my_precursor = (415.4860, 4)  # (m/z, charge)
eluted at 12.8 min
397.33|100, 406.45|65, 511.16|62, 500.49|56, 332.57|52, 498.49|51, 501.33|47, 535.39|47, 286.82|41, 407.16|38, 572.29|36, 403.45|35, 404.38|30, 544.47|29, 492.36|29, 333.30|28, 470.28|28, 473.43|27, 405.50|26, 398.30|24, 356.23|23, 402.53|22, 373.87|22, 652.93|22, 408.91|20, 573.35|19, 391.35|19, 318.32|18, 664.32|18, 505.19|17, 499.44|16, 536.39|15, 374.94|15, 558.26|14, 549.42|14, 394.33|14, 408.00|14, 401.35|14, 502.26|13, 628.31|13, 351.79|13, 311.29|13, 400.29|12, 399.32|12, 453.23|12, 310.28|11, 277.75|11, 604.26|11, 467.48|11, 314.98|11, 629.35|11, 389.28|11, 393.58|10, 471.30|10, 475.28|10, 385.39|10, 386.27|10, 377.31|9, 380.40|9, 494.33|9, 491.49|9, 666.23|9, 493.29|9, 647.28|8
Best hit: KLLDGHPAPASPAKEK 99%
Mods: none | Calculated monoisotopic mass: 1657.9152 Da | Precursor error: -0.2 ppm | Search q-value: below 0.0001 | Source protein: Transmembrane protein 176B (Tmem176b, Q9R1Q6) | Species: Mus musculus | Order not shown by the fragments: G5-H6, P7-S11, K14-K16
Peak annotations:
- y4, 475.28
- y5, 572.29
- y5^2+, 286.82
- y10^2+, 498.49
- y12^3+, 397.33
- y13^2+, 652.93
- y15^3+, 511.16
- b4, 470.28
- b6, 664.32
- b11^2+, 544.47
- b13^2+, 628.31
- y10^3+ or b6^2+, 332.57
- b4 M+1, 471.30

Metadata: In terms of species, the sample is from Mus musculus. Sample details: material: pulmonary artery smooth muscle cells; genotype: BMPR2 mutant, PERK conditional knockout; treatment: hypoxia. Proteins were digested with trypsin. Instrument used: Orbitrap Fusion ETD. MS2 resolution: low (0.5 m/z tolerance).